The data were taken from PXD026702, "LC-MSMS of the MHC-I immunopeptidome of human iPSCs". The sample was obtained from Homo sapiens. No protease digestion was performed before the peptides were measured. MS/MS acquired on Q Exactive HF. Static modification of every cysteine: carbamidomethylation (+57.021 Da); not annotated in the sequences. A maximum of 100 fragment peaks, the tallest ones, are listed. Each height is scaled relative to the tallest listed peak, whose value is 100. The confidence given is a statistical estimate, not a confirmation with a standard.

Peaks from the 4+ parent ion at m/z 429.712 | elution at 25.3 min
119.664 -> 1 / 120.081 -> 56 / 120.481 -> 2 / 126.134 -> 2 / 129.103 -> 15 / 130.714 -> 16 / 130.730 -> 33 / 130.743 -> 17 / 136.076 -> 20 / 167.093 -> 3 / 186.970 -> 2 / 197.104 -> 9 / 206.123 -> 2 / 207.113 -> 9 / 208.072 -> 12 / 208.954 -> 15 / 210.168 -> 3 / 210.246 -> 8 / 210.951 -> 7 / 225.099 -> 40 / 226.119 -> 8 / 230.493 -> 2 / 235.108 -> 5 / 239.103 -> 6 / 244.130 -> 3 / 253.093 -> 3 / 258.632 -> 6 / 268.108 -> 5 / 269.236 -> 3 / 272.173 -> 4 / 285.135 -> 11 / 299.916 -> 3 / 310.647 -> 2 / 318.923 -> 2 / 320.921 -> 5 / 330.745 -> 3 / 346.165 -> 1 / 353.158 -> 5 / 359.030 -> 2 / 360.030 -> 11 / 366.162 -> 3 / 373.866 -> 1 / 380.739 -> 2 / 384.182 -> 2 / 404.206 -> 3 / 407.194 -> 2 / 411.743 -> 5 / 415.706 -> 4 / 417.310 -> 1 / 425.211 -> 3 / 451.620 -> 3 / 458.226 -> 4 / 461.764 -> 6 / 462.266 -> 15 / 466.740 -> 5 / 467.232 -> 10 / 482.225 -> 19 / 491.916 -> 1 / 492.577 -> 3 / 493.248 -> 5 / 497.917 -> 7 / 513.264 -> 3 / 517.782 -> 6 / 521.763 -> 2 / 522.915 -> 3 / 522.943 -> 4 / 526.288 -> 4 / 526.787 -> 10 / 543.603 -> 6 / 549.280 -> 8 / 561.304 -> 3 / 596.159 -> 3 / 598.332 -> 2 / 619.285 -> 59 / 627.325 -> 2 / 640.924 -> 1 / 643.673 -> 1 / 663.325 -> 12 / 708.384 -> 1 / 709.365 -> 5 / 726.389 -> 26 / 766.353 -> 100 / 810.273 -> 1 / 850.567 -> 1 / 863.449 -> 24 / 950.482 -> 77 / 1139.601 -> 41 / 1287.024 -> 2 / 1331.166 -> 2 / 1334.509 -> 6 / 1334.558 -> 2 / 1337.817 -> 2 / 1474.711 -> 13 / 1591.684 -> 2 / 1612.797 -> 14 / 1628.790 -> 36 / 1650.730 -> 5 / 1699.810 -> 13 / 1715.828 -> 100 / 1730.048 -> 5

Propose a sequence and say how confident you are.
1. SHQKRTPDFHDKYG | very strong

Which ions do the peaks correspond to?
120.08 (immonium F), 136.08 (immonium Y), 197.10 (a2), 225.10 (b2), 239.10 (y2), 244.13 (internal DK), 253.09 (internal HD), 285.14 (internal FH), 353.16 (b3), 407.19 (internal DKY), 425.21 (parent-H2O++++), 466.74 (b8-H2O++), 467.23 (b8-NH3++), 482.23 (y4), 493.25 (b12+++), 497.92 (y12+++), 543.60 (y13+++), 549.28 (b9++), 619.29 (y5), 766.35 (y6), 950.48 (b8), 1474.71 (y12-NH3), 1628.79 (y13), 1715.83 (parent)

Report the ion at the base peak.
What appears at m/z 766.353 is y6, namely the last 6 residues (FHDKYG), charge 1+.

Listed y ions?
y2, y4, y5, y6, y12 and y13.

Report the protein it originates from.
Cytochrome c oxidase subunit 7B, mitochondrial (COX7B, P24311), residues 25 to 38.